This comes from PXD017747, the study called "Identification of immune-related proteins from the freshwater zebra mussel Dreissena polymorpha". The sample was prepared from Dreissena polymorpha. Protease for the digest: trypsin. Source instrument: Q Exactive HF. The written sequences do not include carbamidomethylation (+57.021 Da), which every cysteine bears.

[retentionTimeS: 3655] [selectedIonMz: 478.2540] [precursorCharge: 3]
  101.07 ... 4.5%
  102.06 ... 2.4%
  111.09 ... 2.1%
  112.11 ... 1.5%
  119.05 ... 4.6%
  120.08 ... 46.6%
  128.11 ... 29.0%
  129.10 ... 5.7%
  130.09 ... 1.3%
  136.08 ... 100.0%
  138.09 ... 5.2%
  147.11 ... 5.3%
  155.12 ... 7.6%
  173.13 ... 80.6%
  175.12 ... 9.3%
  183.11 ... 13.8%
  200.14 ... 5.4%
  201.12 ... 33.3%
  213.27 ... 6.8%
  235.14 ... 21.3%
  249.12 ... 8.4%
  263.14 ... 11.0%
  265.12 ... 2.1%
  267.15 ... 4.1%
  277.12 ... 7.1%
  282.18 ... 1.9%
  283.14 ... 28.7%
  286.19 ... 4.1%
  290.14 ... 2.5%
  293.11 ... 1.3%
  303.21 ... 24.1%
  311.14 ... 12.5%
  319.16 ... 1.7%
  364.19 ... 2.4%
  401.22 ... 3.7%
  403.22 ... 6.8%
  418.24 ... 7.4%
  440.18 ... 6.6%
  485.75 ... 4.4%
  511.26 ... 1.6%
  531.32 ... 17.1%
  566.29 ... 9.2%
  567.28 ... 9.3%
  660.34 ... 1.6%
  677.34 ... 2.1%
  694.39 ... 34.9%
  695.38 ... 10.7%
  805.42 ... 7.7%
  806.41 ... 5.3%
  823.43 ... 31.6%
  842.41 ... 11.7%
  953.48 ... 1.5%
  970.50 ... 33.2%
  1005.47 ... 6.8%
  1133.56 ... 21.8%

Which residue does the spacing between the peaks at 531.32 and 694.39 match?
The distance between the peaks is 163.07, which fits the residue mass of tyrosine (Y), 163.06.

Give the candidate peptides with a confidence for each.
VTVYFEYLDRK
Confidence in the match: 0.99
Lower-ranked matches: -

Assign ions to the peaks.
immonium E (102.06) | immonium F (120.08) | y1-H2O (129.10) | y1-NH3 (130.09) | immonium Y (136.08) | y1 (147.11) | a2 (173.13) | b2-H2O (183.11) | b2 (201.12) | internal VY-CO (235.14) | internal FE-CO (249.12) | internal VY (263.14) | internal EY-CO (265.12) | internal FE (277.12) | b3-H2O (282.18) | internal YF-CO (283.14) | y2-NH3 (286.19) | internal EY (293.11) | y2 (303.21) | internal YF (311.14) | internal TVY (364.19) | y3-NH3 (401.22) | y3 (418.24) | internal YFE (440.18) | y7²⁺ (485.75) | internal TVYF (511.26) | y4 (531.32) | y8²⁺ (567.28) | y5 (694.39) | y6-H2O (805.42) | y6 (823.43) | y7 (970.50) | y8 (1133.56)

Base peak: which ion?
m/z 136.08, ion immonium Y, the immonium ion of tyrosine.

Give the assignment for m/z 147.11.
mz=147.11; ion=y1; description=the last residue (K), charge 1+